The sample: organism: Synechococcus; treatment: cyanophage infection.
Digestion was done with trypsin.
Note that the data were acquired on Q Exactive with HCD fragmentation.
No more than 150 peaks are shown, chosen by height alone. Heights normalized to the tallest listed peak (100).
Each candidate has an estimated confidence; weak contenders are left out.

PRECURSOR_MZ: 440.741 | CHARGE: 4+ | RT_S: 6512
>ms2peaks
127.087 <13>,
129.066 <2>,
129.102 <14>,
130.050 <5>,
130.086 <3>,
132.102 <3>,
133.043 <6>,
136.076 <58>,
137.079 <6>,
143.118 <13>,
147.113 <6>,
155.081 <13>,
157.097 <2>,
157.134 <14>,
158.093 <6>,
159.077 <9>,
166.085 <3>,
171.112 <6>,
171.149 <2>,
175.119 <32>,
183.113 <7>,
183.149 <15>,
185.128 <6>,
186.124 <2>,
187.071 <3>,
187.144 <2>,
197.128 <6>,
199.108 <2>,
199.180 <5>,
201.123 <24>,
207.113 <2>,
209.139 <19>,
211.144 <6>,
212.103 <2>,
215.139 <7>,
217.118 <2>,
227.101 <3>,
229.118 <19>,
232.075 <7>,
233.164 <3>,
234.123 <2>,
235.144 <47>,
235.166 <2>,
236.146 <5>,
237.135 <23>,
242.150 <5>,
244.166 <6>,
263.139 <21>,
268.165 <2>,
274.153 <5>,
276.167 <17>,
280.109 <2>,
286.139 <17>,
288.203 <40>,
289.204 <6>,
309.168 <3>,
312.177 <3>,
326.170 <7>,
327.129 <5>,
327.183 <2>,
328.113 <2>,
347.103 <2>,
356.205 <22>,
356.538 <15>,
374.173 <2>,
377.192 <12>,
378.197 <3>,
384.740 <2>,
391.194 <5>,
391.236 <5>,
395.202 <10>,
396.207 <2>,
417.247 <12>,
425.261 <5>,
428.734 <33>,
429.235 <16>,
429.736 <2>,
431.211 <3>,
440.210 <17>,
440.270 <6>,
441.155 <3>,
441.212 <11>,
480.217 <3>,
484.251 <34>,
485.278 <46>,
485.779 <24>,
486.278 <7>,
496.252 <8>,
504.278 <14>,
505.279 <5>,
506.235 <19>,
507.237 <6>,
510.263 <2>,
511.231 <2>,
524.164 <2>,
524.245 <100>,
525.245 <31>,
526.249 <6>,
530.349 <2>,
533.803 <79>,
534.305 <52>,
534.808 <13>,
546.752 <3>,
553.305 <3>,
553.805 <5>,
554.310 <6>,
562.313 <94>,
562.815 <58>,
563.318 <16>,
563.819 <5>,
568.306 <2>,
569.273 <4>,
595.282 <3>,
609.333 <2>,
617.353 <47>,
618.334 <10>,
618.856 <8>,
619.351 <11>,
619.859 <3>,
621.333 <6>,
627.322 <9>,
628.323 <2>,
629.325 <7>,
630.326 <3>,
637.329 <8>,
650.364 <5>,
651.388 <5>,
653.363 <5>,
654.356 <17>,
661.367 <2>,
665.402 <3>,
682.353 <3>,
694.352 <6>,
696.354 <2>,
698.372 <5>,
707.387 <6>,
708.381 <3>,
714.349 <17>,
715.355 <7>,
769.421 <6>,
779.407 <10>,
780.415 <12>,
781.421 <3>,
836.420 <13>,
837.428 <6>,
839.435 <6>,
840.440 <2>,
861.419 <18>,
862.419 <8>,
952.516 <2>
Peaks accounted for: [(175.119, "y1 +R"), (288.203, "y2 +I"), (417.247, "y3 +E"), (629.325, "y5 +PD"), (428.734, "y7++ +AR"), (485.278, "y8++ +I"), (533.803, "y9++ +P"), (356.205, "y9+++"), (562.313, "y10++ +G"), (618.856, "y11++ +I"), (237.135, "b2 +HV"), (395.202, "b4 +GT"), (524.245, "b5 +E"), (637.329, "b6 +I"), (694.352, "b7 +G"), (158.093, "y1-NH3"), (839.435, "y7-NH3"), (952.516, "y8-NH3"), (553.305, "y10-H2O++"), (553.805, "y10-NH3++"), (377.192, "b4-H2O"), (506.235, "b5-H2O"), (209.139, "a2"), (496.252, "a5"), (609.333, "a6"), (127.087, "internal GP-CO"), (129.102, "internal VG-CO"), (143.118, "internal IG-CO"), (155.081, "internal GP"), (157.097, "internal VG"), (157.134, "internal IA-CO"), (159.077, "internal GT"), (171.112, "internal IG"), (183.149, "internal PI-CO"), (185.128, "internal IA"), (211.144, "internal PI"), (268.165, "internal IGP"), (650.364, "internal PIARPD"), (289.204, "y2 M+1"), (356.538, "y9+++ M+1"), (378.197, "b4-H2O M+1"), (396.207, "b4 M+1"), (429.235, "y7++ M+1"), (429.736, "y7++ M+2"), (485.779, "y8++ M+1"), (486.278, "y8++ M+2"), (507.237, "b5-H2O M+1"), (525.245, "b5 M+1"), (526.249, "b5 M+2"), (534.305, "y9++ M+1"), (534.808, "y9++ M+2"), (554.310, "y10-NH3++ M+1"), (562.815, "y10++ M+1"), (563.318, "y10++ M+2"), (563.819, "y10++ M+3"), (630.326, "y5 M+1"), (840.440, "y7-NH3 M+1")]
ID: HVGTEIGPIARPDEIR
Confidence in the match: firm, 99%
PTMs: none
Formula: C76H126N24O24
Calculated monoisotopic mass: 1758.9377 Da
Matched intensity: 58%
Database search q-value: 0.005
Neutral mass: 1758.935 Da